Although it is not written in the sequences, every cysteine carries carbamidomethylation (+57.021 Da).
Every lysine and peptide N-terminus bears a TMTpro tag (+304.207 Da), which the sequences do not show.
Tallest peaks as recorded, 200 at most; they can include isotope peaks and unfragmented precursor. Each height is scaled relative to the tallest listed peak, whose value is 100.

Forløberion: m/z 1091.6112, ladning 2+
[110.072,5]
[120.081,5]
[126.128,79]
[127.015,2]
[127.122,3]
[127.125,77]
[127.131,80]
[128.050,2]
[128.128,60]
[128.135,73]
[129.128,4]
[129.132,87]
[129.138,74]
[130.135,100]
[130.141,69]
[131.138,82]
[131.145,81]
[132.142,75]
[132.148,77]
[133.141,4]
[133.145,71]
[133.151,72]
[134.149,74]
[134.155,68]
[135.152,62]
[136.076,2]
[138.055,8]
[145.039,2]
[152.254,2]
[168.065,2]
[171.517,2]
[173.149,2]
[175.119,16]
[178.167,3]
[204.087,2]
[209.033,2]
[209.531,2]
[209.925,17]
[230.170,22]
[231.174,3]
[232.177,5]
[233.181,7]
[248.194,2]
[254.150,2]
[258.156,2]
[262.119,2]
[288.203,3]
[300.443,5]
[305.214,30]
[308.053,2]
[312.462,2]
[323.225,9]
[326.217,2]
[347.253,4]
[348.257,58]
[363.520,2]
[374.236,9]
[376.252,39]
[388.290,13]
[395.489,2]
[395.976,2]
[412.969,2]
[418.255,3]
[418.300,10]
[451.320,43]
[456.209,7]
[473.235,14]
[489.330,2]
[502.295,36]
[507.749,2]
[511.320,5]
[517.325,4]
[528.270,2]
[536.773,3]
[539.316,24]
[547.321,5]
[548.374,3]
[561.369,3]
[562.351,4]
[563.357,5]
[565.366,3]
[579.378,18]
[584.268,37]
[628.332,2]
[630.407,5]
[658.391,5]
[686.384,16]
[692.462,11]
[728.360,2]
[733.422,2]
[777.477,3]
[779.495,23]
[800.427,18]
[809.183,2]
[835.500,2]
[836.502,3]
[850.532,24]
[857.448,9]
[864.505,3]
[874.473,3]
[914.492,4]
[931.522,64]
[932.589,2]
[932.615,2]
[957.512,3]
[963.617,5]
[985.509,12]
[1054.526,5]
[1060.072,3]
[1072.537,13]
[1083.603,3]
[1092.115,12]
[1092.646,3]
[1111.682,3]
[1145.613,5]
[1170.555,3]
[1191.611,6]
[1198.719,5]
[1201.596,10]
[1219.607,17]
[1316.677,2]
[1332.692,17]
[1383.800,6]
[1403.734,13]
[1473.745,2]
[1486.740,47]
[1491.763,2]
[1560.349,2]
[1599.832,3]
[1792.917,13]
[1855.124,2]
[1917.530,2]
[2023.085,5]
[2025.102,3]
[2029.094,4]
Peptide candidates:
1) AYFNGQSFIASIQK 99%
PTMs: only the fixed ones
Molecular formula: C89[13C]14H158N20[15N]4O27
Precursor error: -0.0 ppm
Intensity explained: 77%
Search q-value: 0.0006
From protein: Laminin subunit alpha-4 (LAMA4, Q16363)
Position in protein: 1237-1250
Organism: Homo sapiens
Neutral mass: 2181.208 Da
Order taken from the database: none
Ion assignments:
  120.081 immonium F
  126.128 tag reporter
  127.122 tag reporter
  127.125 tag reporter
  127.131 tag reporter
  128.128 tag reporter
  128.135 tag reporter
  129.128 tag reporter
  129.132 tag reporter
  129.138 tag reporter
  130.135 tag reporter
  130.141 tag reporter
  131.138 tag reporter
  131.145 tag reporter
  132.142 tag reporter
  132.148 tag reporter
  133.141 tag reporter
  133.145 tag reporter
  133.151 tag reporter
  134.149 tag reporter
  134.155 tag reporter
  135.152 tag reporter
  136.076 immonium Y
  262.119 int FN
  305.214 cleaved tag
  348.257 a1
  376.252 b1
  451.320 y1
  511.320 a2
  539.316 b2
  561.369 y2-H2O
  562.351 y2-NH3
  579.378 y2
  658.391 a3
  686.384 b3
  692.462 y3
  779.495 y4
  800.427 b4
  850.532 y5
  857.448 b5
  957.512 a6
  963.617 y6
  985.509 b6
  1054.526 b7-H2O
  1072.537 b7
  1191.611 a8
  1201.596 b8-H2O
  1219.607 b8
  1332.692 b9
  1403.734 b10
  1473.745 b11-NH3

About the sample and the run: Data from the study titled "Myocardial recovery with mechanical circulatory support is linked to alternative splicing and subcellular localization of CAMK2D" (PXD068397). Organism(s): Homo sapiens. Protein digestion was performed with trypsin. Analysis was carried out on Q Exactive HF-X. Where isotope peaks gave a fragment's charge, it was converted to its singly charged m/z.